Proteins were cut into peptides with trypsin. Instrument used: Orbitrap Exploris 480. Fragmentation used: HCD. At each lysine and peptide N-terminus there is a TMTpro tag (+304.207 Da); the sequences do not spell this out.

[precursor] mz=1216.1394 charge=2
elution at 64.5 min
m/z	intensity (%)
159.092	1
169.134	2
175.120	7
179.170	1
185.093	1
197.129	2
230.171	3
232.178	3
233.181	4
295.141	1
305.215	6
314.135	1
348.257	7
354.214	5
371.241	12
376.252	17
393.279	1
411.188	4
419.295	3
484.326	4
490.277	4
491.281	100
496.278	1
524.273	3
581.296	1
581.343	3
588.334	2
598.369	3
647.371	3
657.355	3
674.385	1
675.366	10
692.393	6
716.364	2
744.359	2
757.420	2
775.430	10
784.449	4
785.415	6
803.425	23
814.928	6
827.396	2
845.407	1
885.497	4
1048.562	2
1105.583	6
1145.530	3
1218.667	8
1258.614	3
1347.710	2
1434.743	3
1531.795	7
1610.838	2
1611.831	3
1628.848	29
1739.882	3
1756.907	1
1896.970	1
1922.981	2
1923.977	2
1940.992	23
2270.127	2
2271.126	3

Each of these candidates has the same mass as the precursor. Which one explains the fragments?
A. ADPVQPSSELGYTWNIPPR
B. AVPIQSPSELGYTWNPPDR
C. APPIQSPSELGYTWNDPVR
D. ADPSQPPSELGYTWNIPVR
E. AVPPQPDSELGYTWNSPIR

Selected: D, ADPSQPPSELGYTWNIPVR.

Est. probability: 0.99
Annotated peaks:
159.092 imm. W
169.134 internal PV-CO
175.120 y1
185.093 internal PS
197.129 internal PV
305.215 intact tag
314.135 internal PSE
348.257 a1
354.214 y3-NH3
371.241 y3
376.252 b1
411.188 internal PPSE
484.326 y4
491.281 b2
524.273 internal PPSEL
581.296 internal PPSELG
581.343 y5-NH3
588.334 b3
598.369 y5
647.371 a4
657.355 b4-H2O
675.366 b4
775.430 a5
784.449 y6
785.415 b5-H2O
803.425 b5
814.928 y14(2+)
885.497 y7
1048.562 y8
1105.583 y9
1218.667 y10
1347.710 y11
1434.743 y12
1531.795 y13
1610.838 y14-H2O
1611.831 y14-NH3
1628.848 y14
1739.882 y15-NH3
1756.907 y15
1922.981 y17-H2O
1923.977 y17-NH3
1940.992 y17